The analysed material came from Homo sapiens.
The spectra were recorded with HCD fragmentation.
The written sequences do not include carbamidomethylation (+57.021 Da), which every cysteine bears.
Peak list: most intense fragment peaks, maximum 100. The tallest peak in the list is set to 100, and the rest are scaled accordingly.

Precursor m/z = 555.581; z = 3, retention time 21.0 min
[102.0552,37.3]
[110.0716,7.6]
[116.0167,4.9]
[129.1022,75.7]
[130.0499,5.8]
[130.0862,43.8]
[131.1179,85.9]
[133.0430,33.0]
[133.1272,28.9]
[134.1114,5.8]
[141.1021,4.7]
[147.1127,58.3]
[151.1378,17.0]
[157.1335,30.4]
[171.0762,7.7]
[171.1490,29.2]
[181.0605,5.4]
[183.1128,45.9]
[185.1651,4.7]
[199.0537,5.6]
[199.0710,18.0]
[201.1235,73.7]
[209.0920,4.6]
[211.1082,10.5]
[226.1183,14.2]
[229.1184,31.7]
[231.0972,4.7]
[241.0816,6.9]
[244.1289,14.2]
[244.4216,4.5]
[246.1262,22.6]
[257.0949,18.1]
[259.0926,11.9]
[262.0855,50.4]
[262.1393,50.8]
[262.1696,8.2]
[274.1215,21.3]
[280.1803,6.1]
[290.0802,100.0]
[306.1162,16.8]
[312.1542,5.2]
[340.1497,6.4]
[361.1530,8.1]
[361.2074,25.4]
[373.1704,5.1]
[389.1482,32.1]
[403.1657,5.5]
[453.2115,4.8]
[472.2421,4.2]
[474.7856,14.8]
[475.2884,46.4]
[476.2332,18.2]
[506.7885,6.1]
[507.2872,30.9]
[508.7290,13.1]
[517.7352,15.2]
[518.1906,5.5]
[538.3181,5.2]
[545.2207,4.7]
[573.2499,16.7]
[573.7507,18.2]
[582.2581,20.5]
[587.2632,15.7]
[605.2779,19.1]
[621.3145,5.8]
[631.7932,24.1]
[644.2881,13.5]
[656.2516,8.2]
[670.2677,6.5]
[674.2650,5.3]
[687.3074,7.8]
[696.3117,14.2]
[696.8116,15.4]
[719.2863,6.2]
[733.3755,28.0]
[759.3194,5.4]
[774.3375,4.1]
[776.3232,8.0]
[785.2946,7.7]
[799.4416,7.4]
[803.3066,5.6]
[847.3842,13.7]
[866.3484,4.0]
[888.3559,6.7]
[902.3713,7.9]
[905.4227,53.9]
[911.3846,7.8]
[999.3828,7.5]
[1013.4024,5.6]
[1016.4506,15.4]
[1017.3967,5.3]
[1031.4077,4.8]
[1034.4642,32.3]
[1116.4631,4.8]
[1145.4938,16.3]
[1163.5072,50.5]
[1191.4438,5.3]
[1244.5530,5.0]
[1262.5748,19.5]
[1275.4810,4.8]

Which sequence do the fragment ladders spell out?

For the precursor at m/z 555.581 in charge state 3+, the neutral mass is 1663.721 Da.

The y ladder begins at 19.018 (water plus a proton) and is read from the C-terminus:
y1 147.1127: +128.0949 = K
y2 262.1393: +115.0266 = D
y3 361.2074: +99.0681 = V
y4 476.2332: +115.0258 = D
y5 605.2779: +129.0447 = E
y6 733.3755: +128.0976 = K
y8 905.4227: +172.0472 = a gap that may be D + G (this step gives no order)
y9 1034.4642: +129.0415 = E
y10 1163.5072: +129.0430 = E
y11 1262.5748: +99.0676 = V
Gap between the last y ion and the whole peptide (MH+): 402.15 = an unread stretch

b ladder, starting at 1.007 for a proton, read from the N-terminus:
b2 274.1215: +273.1142 = a gap that may be C(+57.02) + L/I, or S + W (this step gives no order)
b3 403.1657: +129.0442 = a mass that would fit E

These steps get as far as <273.1142><129.0442>VEE<172.0472>KEDVDK, leaving the gaps open.

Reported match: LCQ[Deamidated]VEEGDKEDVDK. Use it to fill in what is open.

LC[Carbamidomethyl] weighs 273.115, for the gap of 273.1142.
Q[Deamidated] weighs 129.043, for the gap of 129.0442.
GD weighs 172.048, for the gap of 172.0472.
Total: 1663.725 Da calculated, 1663.721 Da from the precursor.

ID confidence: high, 99%
Ions assigned: 102.0552 imm(E) | 129.1022 y1-H2O | 130.0862 y1-NH3 | 133.0430 imm(C(cam)) | 147.1127 y1 | 244.1289 y2-H2O | 246.1262 a2 | 262.1393 y2 | 274.1215 b2 | 361.2074 y3 | 373.1704 internal-DKE | 389.1482 internal-CQ[Deamidated]V | 403.1657 b3 | 453.2115 y8^2 | 472.2421 internal-KEDV | 476.2332 y4 | 508.7290 y9-H2O^2 | 517.7352 y9^2 | 518.1906 internal-CQ[Deamidated]VE | 573.2499 y10-H2O^2 | 573.7507 y10-NH3^2 | 582.2581 y10^2 | 587.2632 y5-H2O | 605.2779 y5 | 631.7932 y11^2 | 687.3074 y12-H2O^2 | 696.3117 y12^2 | 696.8116 y12^2+i | 733.3755 y6 | 776.3232 y13^2 | 905.4227 y8 | 1016.4506 y9-H2O | 1034.4642 y9 | 1145.4938 y10-H2O | 1163.5072 y10 | 1244.5530 y11-H2O | 1262.5748 y11